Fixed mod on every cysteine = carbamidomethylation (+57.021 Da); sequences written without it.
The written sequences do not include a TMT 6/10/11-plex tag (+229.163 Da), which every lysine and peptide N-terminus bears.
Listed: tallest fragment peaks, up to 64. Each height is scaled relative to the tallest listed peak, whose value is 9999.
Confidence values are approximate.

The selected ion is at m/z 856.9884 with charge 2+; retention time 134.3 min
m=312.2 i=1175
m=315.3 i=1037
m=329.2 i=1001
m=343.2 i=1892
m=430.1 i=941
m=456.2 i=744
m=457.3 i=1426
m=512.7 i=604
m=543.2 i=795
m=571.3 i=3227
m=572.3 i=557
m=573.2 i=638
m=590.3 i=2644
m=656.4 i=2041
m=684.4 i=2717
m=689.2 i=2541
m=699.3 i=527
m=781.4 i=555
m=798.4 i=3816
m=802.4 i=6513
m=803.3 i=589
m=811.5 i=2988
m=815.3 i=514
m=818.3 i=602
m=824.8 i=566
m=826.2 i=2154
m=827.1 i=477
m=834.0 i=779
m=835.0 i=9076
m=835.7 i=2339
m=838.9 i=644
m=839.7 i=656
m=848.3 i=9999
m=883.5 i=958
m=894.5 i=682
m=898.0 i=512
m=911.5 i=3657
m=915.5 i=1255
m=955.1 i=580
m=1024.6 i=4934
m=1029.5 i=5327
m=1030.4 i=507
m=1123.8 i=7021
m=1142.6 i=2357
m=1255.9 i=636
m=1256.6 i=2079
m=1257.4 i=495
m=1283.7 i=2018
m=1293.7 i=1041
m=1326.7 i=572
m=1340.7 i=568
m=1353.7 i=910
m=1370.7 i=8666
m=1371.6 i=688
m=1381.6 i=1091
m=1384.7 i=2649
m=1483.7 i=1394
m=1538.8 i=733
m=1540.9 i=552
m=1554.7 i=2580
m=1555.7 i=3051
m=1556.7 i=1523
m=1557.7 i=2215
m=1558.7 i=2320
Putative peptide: INNINILVCTPGR (99%)
PTMs: only the fixed ones; Chemical formula: C71[13C]4H130N21[15N]O21S; Monoisotopic mass: 1711.9606 Da; Precursor mass error: +1.0 ppm; Intensity explained: 68%; Protein match: Probable ATP-dependent RNA helicase DDX10 (DDX10, Q13206); Residues: 188-200; Species: Homo sapiens; Neutral mass: 1711.962 Da; Residues the ladder does not order: P11-G12
Interpreted peaks:
312.2 → y3-NH3
315.3 → a1
329.2 → y3
343.2 → b1
430.1 → y4
457.3 → b2
543.2 → a3
571.3 → b3
573.2 → y5-NH3
590.3 → y5
656.4 → a4
684.4 → b4
689.2 → y6
781.4 → b5-NH3
798.4 → b5
802.4 → y7
803.3 → y7 M+1
848.3 → precursor-H2O++
883.5 → a6
894.5 → b6-NH3
911.5 → b6
915.5 → y8
1024.6 → b7
1029.5 → y9
1030.4 → y9 M+1
1123.8 → b8
1142.6 → y10
1256.6 → y11
1257.4 → y11 M+1
1283.7 → b9
1353.7 → y12-NH3
1370.7 → y12
1371.6 → y12 M+1
1384.7 → b10
1538.8 → b12

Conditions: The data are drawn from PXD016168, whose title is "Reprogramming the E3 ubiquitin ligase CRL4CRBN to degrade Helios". Organism: Homo sapiens. Experimental condition: run type: fraction series; strain: Jurkat; material: cells; health: T-cell acute lymphoblastic leukemia cell line; time: 4 hours; tmt channels: vehicle (DMSO) x3, ALV1 1 µM, ALV2 1 µM; fraction: 2. Peptides were generated by digestion with trypsin. Peptides were fragmented with CID and the spectra were recorded on Orbitrap Fusion Lumos. Fragment tolerance: 0.5 m/z.